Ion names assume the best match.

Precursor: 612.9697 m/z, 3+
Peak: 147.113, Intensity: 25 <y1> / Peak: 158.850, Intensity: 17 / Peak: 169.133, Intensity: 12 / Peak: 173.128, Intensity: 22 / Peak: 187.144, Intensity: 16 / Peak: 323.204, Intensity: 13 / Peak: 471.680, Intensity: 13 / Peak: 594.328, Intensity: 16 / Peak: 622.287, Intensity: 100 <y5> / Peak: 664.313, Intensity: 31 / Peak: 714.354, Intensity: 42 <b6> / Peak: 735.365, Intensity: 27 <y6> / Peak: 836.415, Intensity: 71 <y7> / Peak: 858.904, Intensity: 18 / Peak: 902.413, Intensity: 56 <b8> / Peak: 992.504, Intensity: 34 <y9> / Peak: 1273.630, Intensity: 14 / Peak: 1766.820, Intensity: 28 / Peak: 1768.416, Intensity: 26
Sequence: ARTQEQMGVTISDC[Carbamidomethyl]IK
Confidence: fairly confident, 90%
Competing matches: none
Formula: C74H129N23O27S2
Monoisotopic mass: 1835.8870 Da
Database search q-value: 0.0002
Organism: Caenorhabditis elegans
Observed mass: 1835.887 Da
Stretches of unproven order: A1-Q6, S12-I15

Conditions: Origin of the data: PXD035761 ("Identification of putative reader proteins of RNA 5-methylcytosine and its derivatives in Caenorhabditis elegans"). The sample was prepared from Caenorhabditis elegans. Recorded for this sample: material: whole worm lysate, RNA bait pulldown; time: gravid adult; medium: NGM plates with E. coli HB101. Proteolysis: trypsin. The measurements were made on Q Exactive. Fragments with a clear isotope pattern were recalculated as singly charged ions.